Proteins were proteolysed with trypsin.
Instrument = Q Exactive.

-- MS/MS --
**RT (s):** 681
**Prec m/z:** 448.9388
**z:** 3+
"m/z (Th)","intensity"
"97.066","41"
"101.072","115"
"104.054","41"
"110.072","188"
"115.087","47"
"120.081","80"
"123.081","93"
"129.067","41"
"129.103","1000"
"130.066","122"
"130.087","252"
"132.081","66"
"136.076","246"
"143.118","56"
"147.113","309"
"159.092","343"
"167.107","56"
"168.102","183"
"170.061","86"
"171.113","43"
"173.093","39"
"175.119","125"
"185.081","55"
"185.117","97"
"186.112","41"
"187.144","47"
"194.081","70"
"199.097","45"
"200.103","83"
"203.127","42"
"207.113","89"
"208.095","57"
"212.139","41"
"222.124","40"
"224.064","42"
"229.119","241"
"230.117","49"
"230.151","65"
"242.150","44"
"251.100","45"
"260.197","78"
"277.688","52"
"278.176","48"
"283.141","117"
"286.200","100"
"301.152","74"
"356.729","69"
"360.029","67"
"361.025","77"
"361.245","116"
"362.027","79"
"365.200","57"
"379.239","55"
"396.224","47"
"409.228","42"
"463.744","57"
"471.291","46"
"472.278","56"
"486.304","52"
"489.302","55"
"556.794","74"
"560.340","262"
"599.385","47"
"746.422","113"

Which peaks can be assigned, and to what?
y1 +K at 147.113, y2 +I at 260.197, y3 +T at 361.245, y4 +Q at 489.302, y5 +A at 560.340, y6 +W at 746.422, b2 +TK at 230.151, b4 +KQ at 486.304, b5 +I at 599.385, y1-H2O at 129.103, y1-NH3 at 130.087, y4-H2O at 471.291, y4-NH3 at 472.278, y6-NH3++ at 365.200, b2-H2O at 212.139, b3-NH3++ at 171.113, int AQT-H2O at 283.141, int AQT at 301.152, immonium Q at 101.072, immonium W at 159.092

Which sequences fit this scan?
  TKKQIWAQTIK: 99%

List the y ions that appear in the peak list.
y1, y2, y3, y4, y5 and y6.

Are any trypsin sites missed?
The peptide has 2, after K2 and K3.

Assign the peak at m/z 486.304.
The peak at m/z 486.304 is assigned to b4, which represents the first 4 residues (TKKQ), charge 1+.